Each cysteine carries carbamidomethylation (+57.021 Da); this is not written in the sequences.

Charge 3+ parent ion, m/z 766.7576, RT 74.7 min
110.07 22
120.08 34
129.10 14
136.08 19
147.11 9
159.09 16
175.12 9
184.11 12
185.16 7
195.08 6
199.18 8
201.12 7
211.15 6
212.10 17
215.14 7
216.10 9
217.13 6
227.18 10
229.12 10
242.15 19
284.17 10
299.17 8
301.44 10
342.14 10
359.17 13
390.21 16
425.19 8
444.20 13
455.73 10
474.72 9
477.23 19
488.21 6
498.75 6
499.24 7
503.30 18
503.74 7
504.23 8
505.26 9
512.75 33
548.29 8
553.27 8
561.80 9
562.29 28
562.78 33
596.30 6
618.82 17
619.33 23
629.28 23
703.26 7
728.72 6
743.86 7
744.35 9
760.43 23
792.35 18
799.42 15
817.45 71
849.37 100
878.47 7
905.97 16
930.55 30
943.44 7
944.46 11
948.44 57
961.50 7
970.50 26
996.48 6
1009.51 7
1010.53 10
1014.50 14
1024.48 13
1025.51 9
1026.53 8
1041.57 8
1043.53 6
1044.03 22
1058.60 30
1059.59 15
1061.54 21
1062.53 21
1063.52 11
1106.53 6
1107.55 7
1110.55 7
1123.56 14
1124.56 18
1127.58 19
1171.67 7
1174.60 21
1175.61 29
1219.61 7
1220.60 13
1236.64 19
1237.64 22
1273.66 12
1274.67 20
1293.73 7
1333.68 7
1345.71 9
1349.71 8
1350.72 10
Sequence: LANWQSVTNIIQLGGTVIGSAR 99%
Formula: C101H168N30O31
Theoretical neutral mass: 2297.2492 Da
Intensity explained: 21%
Species: Danio rerio
Neutral mass: 2297.251 Da
Labelled peaks: 159.09: immonium W, 175.12: y1, 216.10: internal-GGT, 299.17: b3, 390.21: y4, 503.30: y5, 760.43: y8, 799.42: b7, 817.45: y9, 930.55: y10, 996.48: b9-H2O, 1014.50: b9, 1041.57: y11-NH3, 1058.60: y11, 1110.55: b10-NH3, 1127.58: b10, 1171.67: y12, 1350.72: b12-H2O

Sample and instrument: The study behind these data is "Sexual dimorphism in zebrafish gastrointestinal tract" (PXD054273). The sample is from Danio rerio. The sample: material: gastrointestinal tract. The digest was prepared with trypsin. Run on Q Exactive HF, fragmented with HCD.